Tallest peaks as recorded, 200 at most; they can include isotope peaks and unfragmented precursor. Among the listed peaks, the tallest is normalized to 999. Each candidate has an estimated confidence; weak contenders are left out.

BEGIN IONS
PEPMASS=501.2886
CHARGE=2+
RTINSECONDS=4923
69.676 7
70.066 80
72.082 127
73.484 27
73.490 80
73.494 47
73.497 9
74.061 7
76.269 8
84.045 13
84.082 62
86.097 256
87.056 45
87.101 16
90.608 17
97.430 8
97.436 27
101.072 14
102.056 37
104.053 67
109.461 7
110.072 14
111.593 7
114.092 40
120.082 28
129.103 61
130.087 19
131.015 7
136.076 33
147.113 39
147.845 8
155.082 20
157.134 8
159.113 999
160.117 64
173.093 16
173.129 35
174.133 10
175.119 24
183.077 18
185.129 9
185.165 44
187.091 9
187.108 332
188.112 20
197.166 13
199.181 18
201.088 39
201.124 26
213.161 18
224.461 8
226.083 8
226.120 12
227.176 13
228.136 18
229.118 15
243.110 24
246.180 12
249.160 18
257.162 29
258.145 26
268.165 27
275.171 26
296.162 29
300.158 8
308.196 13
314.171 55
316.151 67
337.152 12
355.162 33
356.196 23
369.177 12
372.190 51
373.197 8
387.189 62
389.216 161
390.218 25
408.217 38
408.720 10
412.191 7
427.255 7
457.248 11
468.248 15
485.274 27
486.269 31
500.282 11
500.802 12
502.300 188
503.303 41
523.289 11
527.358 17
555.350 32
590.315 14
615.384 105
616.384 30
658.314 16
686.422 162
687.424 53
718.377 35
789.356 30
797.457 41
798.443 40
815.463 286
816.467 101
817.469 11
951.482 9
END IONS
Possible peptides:
* SVEAILNQK (99%)
Modified residues: none; Formula: C43H76N12O15; Calculated mass: 1000.5553 Da; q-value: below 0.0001; From protein: Structural maintenance of chromosomes protein 1B (Smc1b, Q920F6); Protein positions: 286-294; Observed mass: 1000.563 Da; Order taken from the database: S1-V2
Fragment ions:
immonium V	72.082
immonium E-H2O	84.045
immonium K-NH3	84.082
immonium L/I	86.097
immonium N	87.056
immonium L/I isotope	87.101
immonium Q	101.072
immonium E	102.056
y1-H2O	129.103
y1-NH3	130.087
y1	147.113
internal-AI-CO	157.134
a2	159.113
a2 isotope	160.117
internal-EA-CO	173.093
internal-EA-H2O	183.077
internal-AI	185.129
b2	187.108
b2 isotope	188.112
internal-IL-CO	199.181
internal-EA	201.088
internal-VE-CO	201.124
internal-IL	227.176
internal-LN	228.136
internal-VE	229.118
internal-NQ	243.110
y2-H2O	257.162
y2-NH3	258.145
y2	275.171
internal-EAI-H2O	296.162
internal-VEA	300.158
y5++	308.196
internal-EAI	314.171
b3	316.151
internal-LNQ	356.196
b4-H2O	369.177
y3-NH3	372.190
y3-NH3 isotope	373.197
b4	387.189
y3	389.216
y3 isotope	390.218
internal-EAIL	427.255
y4-NH3	485.274
y5	615.384
y5 isotope	616.384
y6	686.422
y6 isotope	687.424
y7-H2O	797.457
y7-NH3	798.443
y7	815.463
y7 isotope	816.467
y7 2nd isotope	817.469

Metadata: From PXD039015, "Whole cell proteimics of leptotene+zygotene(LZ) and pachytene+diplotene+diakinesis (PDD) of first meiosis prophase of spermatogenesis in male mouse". Species of origin: Mus musculus. The proteins underwent trypsin digestion. Precursors were fragmented using HCD; instrument: Q Exactive Plus.